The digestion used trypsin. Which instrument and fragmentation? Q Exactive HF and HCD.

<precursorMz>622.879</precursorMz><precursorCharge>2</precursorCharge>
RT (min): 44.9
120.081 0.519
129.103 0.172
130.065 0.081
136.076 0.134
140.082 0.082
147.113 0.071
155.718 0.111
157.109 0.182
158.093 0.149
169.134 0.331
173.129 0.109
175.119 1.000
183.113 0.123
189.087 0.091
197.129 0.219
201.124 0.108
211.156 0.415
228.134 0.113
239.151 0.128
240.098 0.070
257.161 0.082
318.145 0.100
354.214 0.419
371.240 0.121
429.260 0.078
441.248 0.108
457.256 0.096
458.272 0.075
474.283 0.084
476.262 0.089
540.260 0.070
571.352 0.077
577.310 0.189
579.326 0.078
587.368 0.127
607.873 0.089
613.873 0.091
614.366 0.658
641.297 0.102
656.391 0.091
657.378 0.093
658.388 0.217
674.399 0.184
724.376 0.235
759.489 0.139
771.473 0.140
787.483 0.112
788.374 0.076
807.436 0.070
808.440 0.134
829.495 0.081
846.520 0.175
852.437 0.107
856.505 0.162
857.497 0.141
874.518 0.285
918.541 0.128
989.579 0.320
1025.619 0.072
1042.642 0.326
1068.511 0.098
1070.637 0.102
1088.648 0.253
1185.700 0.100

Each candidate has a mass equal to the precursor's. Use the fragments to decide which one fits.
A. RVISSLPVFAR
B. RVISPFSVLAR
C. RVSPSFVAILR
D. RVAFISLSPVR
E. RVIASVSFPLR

D = RVAFISLSPVR.

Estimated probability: 99%
Peak labels:
175.119 y1
614.366 precursor-NH3++
120.081 Imm-F
354.214 y3-NH3
169.134 internal PV-CO
1042.642 a10
989.579 y9
874.518 b8
1088.648 y10
197.129 internal PV
658.388 y6
674.399 b6
157.109 y1-H2O
846.520 a8
856.505 b8-H2O
158.093 y1-NH3
771.473 y7
759.489 a7
239.151 b2-NH3
918.541 y8
587.368 b5
183.113 internal IS-H2O
371.240 y3
787.483 b7
173.129 internal IS-CO
201.124 internal IS
441.248 y4-NH3
1070.637 b10
457.256 b4-NH3
657.378 b6-NH3
656.391 b6-H2O
613.873 precursor-H2O++
474.283 b4
257.161 y2-NH3
571.352 y5
458.272 y4